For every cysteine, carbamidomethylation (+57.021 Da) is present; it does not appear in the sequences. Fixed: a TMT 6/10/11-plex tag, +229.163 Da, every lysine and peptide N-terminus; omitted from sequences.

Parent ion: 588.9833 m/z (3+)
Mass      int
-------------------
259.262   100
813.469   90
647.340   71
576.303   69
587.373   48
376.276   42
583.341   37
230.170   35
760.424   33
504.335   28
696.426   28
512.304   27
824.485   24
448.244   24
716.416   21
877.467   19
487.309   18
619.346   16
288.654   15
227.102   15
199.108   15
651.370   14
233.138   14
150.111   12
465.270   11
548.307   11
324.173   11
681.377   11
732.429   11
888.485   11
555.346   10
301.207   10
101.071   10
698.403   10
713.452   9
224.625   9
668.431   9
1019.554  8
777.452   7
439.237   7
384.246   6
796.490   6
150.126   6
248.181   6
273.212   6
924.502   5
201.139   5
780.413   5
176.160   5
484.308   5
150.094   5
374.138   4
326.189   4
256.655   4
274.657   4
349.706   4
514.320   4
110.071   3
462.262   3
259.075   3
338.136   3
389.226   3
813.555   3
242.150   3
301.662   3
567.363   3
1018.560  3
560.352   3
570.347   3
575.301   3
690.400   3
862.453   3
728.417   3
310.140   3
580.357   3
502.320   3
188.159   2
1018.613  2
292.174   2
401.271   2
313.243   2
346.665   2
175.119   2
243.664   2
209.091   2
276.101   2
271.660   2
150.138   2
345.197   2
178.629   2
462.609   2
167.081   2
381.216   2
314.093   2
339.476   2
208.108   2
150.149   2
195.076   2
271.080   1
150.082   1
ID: AM[+15.9949]QALQPEM[+15.9949]QK
ID confidence: confident, 99%
Share of listed intensity explained: 63%
Bonds covered: 10 of 10
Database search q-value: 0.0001
Protein match: Membrane protein insertase MisCA (misCA, Q01625)
Residues: 89-99
Organism: Bacillus subtilis
Stretches of unproven order: none
Fragment matches: immonium Q (101.071); intact tag (230.170); a1 (273.212); b1 (301.207); y3²⁺ (326.189); PEM[+15.9949] internal (374.138); y1 (376.276); b2-CH4SO (384.246); y5²⁺ (439.237); b2 (448.244); y2-NH3 (487.309); y2 (504.335); b3-CH4SO (512.304); a3 (548.307); b3 (576.303); b4-CH4SO (583.341); y3-CH4SO (587.373); a4 (619.346); b4 (647.340); y3 (651.370); b5-CH4SO (696.426); y4-CH4SO (716.416); a5 (732.429); b5 (760.424); y4 (780.413); y5-CH4SO (813.469); b6-CH4SO (824.485); y5 (877.467); b6 (888.485)

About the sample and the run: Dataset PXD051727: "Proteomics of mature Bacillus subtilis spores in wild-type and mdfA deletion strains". Origin (species): Bacillus subtilis PY79. Sample conditions: strain: PY79; material: mature spores; extract: high pH reversed-phase peptide fraction; fraction: 3. Proteins were proteolysed with trypsin. MS used: Orbitrap Fusion.